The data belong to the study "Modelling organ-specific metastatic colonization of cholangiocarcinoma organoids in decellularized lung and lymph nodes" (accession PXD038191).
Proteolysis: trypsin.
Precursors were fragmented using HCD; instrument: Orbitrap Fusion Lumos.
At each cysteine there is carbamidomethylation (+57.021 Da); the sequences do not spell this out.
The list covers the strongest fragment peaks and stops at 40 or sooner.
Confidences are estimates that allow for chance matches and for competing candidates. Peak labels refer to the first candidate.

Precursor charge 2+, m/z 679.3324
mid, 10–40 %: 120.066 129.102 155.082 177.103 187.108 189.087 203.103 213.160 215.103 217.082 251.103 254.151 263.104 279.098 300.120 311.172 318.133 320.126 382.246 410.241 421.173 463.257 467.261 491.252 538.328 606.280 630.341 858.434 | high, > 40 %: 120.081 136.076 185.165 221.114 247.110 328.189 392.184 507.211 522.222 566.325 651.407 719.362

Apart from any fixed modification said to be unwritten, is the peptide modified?
Modifications to report: none.

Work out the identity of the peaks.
[(120.07, "y1"), (221.11, "y2"), (213.16, "b2"), (328.19, "b3"), (491.25, "b4"), (719.36, "b6"), (203.10, "y2-H2O"), (318.13, "y3-H2O"), (522.22, "y5-H2O"), (185.17, "a2"), (463.26, "a4"), (320.13, "internal GFD"), (392.18, "internal DYL"), (421.17, "internal GFDT"), (507.21, "internal DYLD"), (120.08, "imm(F)"), (136.08, "imm(Y)")]

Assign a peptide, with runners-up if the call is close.
LVDYLDVGFDTT [almost certain]

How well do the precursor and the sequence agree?
+3.9 ppm, based on a calculated m/z of 679.3297.

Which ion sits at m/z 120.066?
m/z 120.066 is y1: the last residue (T), charge 1+.

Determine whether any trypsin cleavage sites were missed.
Missed cleavages: none.